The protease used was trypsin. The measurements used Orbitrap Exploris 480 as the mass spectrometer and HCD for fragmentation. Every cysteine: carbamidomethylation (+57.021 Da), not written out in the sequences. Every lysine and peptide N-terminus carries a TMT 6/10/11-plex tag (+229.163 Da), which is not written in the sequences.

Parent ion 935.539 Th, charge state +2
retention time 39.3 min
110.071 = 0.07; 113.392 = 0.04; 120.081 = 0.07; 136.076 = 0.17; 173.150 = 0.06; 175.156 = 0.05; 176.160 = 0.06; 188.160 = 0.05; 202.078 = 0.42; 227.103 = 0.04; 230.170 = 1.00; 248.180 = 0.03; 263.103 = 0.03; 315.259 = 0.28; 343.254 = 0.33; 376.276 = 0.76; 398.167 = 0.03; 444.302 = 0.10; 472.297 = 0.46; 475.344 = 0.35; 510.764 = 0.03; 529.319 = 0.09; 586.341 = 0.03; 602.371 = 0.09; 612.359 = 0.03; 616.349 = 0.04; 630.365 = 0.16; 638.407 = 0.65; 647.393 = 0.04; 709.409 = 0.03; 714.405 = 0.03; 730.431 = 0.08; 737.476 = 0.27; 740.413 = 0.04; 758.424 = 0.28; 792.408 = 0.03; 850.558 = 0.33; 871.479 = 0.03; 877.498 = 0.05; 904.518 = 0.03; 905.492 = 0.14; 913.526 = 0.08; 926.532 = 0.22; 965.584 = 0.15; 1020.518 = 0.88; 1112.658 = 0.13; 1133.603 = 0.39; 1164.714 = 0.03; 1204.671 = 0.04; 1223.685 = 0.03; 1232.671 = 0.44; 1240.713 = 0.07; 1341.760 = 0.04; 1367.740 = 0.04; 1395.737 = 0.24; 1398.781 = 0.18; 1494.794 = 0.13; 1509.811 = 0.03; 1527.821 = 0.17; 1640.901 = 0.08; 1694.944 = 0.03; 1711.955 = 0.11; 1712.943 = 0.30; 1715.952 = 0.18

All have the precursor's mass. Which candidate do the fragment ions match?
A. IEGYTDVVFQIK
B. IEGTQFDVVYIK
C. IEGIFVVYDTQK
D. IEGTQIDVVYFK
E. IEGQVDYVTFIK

B. The b and y ion matches total 8 for A, 16 for B, 8 for C, 12 for D and 11 for E.

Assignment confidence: very strong, 99%
Fragment annotation:
376.276	y1
850.558	y5
965.584	y6
1112.658	y7
1240.713	y8
1341.760	y9
1398.781	y10
1527.821	y11
343.254	b1
472.297	b2
529.319	b3
630.365	b4
758.424	b5
905.492	b6
1020.518	b7
1494.794	b11
1223.685	y8-NH3
1509.811	y11-H2O
612.359	b4-H2O
740.413	b5-H2O
315.259	a1
444.302	a2
602.371	a4
730.431	a5
877.498	a6
926.532	parent-H2O++
263.103	int. FD
120.081	F immonium
136.076	Y immonium
230.170	whole tag